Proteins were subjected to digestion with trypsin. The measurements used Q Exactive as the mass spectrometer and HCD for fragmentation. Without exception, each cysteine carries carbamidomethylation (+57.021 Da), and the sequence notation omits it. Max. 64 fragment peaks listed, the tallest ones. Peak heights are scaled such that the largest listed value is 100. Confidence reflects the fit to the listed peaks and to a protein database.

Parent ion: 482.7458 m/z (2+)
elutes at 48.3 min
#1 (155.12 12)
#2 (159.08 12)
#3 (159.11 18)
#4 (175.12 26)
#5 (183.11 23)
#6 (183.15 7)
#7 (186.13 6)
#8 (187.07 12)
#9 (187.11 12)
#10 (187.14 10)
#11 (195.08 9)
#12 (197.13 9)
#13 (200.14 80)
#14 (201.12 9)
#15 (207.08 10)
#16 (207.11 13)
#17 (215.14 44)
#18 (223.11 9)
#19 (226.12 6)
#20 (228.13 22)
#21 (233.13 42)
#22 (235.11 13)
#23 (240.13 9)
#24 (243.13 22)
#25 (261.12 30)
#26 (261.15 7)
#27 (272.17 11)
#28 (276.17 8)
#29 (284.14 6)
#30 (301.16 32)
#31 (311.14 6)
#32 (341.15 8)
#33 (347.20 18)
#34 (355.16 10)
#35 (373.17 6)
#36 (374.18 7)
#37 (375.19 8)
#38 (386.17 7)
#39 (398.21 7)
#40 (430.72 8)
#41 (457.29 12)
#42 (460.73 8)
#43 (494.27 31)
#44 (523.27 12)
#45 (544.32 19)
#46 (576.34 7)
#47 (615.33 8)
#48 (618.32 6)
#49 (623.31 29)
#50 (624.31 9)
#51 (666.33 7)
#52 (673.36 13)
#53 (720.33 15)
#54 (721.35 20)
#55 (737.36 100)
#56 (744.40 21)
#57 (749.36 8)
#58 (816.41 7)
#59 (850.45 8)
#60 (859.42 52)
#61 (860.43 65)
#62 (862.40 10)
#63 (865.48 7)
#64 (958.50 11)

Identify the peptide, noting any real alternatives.
NLNEFATR
Assignment confidence: firm, 99%
Alternatives: -

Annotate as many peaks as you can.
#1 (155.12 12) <?>
#2 (159.08 12) <?>
#3 (159.11 18) <?>
#4 (175.12 26) <y1>
#5 (183.11 23) <?>
#6 (183.15 7) <?>
#7 (186.13 6) <?>
#8 (187.07 12) <?>
#9 (187.11 12) <?>
#10 (187.14 10) <?>
#11 (195.08 9) <?>
#12 (197.13 9) <?>
#13 (200.14 80) <a2>
#14 (201.12 9) <?>
#15 (207.08 10) <?>
#16 (207.11 13) <?>
#17 (215.14 44) <?>
#18 (223.11 9) <?>
#19 (226.12 6) <?>
#20 (228.13 22) <b2>
#21 (233.13 42) <?>
#22 (235.11 13) <?>
#23 (240.13 9) <?>
#24 (243.13 22) <?>
#25 (261.12 30) <?>
#26 (261.15 7) <?>
#27 (272.17 11) <?>
#28 (276.17 8) <y2>
#29 (284.14 6) <?>
#30 (301.16 32) <?>
#31 (311.14 6) <?>
#32 (341.15 8) <?>
#33 (347.20 18) <y3>
#34 (355.16 10) <?>
#35 (373.17 6) <?>
#36 (374.18 7) <?>
#37 (375.19 8) <?>
#38 (386.17 7) <?>
#39 (398.21 7) <?>
#40 (430.72 8) <?>
#41 (457.29 12) <?>
#42 (460.73 8) <?>
#43 (494.27 31) <y4>
#44 (523.27 12) <?>
#45 (544.32 19) <?>
#46 (576.34 7) <?>
#47 (615.33 8) <?>
#48 (618.32 6) <?>
#49 (623.31 29) <y5>
#50 (624.31 9) <?>
#51 (666.33 7) <?>
#52 (673.36 13) <?>
#53 (720.33 15) <y6-17>
#54 (721.35 20) <?>
#55 (737.36 100) <y6>
#56 (744.40 21) <?>
#57 (749.36 8) <?>
#58 (816.41 7) <?>
#59 (850.45 8) <y7>
#60 (859.42 52) <?>
#61 (860.43 65) <?>
#62 (862.40 10) <?>
#63 (865.48 7) <?>
#64 (958.50 11) <?>
Apparently also in the isolation window: IEGVSVDAESGKPR [z=3] - 243.13 b2, 272.17 y2, 457.29 y4, 544.32 y5, 673.36 y6, 744.40 y7, 859.42 y8, 958.50 y9